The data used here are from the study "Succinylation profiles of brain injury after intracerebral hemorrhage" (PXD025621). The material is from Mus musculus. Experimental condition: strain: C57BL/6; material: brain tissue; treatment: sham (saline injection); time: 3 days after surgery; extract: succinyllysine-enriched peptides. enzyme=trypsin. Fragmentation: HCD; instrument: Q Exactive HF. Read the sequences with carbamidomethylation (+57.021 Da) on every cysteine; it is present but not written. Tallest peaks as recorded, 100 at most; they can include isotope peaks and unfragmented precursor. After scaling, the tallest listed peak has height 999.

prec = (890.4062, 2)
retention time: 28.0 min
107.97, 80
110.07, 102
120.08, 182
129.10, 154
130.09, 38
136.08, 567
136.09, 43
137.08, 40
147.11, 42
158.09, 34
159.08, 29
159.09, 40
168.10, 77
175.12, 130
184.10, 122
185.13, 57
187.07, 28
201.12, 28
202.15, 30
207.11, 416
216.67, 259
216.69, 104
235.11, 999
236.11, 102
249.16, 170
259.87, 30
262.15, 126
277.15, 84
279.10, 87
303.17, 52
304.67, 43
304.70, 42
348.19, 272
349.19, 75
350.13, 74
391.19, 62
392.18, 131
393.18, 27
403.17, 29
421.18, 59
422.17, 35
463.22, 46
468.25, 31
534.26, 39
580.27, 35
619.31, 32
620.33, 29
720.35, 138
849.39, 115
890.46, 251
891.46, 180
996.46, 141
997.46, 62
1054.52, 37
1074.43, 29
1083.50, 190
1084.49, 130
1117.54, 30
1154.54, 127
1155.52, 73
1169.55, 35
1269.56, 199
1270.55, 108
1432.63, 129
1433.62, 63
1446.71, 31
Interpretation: YALYDASFETK(succ)ESR
Confidence: 99%
Lower-ranked matches: none
Modified residues: succinylation on K11
Calculated mass: 1778.7999 Da
Mass error: -1.2 ppm
Explained intensity: 71%
Bonds covered: 12 of 13
Taxon: Mus musculus
Measured neutral mass: 1778.798 Da
Fragment matches: {"120.08": "imm(F)", "136.08": "imm(Y)", "137.08": "imm(Y) isotope", "158.09": "y1-NH3", "159.08": "internal-AS", "175.12": "y1", "185.13": "internal-AL", "187.07": "internal-DA", "207.11": "a2", "235.11": "b2", "236.11": "b2 isotope", "249.16": "internal-LY-CO", "262.15": "y2", "277.15": "internal-LY", "279.10": "internal-YD", "348.19": "b3", "349.19": "b3 isotope", "350.13": "internal-YDA", "391.19": "y3", "392.18": "internal-LYD", "393.18": "internal-LYD isotope", "421.18": "internal-DASF", "422.17": "internal-DASF isotope", "463.22": "internal-ALYD", "619.31": "y4", "720.35": "y5", "849.39": "y6", "996.46": "y7", "997.46": "y7 isotope", "1083.50": "y8", "1084.49": "y8 isotope", "1154.54": "y9", "1269.56": "y10", "1270.55": "y10 isotope", "1432.63": "y11", "1433.62": "y11 isotope"}